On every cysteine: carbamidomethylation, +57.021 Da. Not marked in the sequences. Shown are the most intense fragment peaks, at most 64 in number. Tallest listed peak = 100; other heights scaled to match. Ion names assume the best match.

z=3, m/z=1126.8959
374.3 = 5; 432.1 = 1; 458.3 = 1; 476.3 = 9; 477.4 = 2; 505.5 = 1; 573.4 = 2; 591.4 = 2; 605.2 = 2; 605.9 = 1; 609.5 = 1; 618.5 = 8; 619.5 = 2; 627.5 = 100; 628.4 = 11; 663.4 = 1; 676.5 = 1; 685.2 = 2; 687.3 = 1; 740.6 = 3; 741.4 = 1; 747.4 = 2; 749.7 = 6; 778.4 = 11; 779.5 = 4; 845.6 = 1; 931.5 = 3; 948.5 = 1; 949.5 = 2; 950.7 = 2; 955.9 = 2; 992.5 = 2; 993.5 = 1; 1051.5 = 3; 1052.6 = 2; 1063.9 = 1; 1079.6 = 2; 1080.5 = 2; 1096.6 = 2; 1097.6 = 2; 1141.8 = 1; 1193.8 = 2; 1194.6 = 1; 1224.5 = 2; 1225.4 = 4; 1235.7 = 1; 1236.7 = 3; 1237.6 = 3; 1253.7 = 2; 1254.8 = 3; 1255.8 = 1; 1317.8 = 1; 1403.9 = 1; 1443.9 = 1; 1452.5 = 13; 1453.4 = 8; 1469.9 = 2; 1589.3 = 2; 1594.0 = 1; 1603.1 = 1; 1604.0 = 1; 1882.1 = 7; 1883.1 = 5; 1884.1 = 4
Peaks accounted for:
476.3 y4
477.4 y4 M+1
605.2 y15 3+
618.5 y10-H2O 2+
627.5 y10 2+
931.5 b10
955.9 y16 2+
992.5 y8-NH3
993.5 y8-NH3 M+1
1224.5 y21 2+
1253.7 y10
1254.8 b13
1255.8 b13 M+1
1452.5 b27 2+
Candidate sequences: {"GQSTGGVTSRPIITNPLSTQ[+0.9840]EPFFDRDSTIR": "medium, 75%"}
Precursor neutral mass: 3377.666 Da

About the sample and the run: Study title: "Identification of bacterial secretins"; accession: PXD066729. Recorded for this sample: organism: Limnospira platensis (Arthrospira platensis); material: cell envelope. Cleavage enzyme: trypsin. Acquisition: CID on LTQ Orbitrap Elite. Low-resolution MS/MS; allow 0.5 m/z on fragment masses.